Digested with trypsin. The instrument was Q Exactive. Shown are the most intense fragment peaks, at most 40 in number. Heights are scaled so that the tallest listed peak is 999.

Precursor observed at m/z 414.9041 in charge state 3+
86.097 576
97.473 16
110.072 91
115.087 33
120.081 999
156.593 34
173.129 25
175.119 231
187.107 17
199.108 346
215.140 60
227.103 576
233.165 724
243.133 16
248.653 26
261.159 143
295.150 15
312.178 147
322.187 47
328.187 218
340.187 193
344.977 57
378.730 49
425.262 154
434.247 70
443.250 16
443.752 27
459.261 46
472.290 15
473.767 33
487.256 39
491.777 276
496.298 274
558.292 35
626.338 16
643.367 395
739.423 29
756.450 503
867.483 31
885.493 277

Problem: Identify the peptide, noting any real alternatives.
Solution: LFPELFALHR
Est. probability: 99%

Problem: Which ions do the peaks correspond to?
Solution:
86.10 → imm(L/I)
110.07 → imm(H)
120.08 → imm(F)
156.59 → y(2)^2+
175.12 → y(1)
199.11 → int(PE-CO)
215.14 → int(EL-CO)
227.10 → int(PE)
233.17 → a(2)
243.13 → int(EL)
248.65 → y(4)^2+
261.16 → b(2)
295.15 → y(2)-NH3
312.18 → y(2)
322.19 → y(5)^2+
328.19 → y(8)^3+
340.19 → int(PEL)
378.73 → y(6)^2+
425.26 → y(3)
434.25 → y(7)-H2O^2+
443.25 → y(7)^2+
459.26 → a(4)
487.26 → b(4)
491.78 → y(8)^2+
496.30 → y(4)
558.29 → int(PELFA)
626.34 → y(5)-NH3
643.37 → y(5)
739.42 → y(6)-NH3
756.45 → y(6)
867.48 → y(7)-H2O
885.49 → y(7)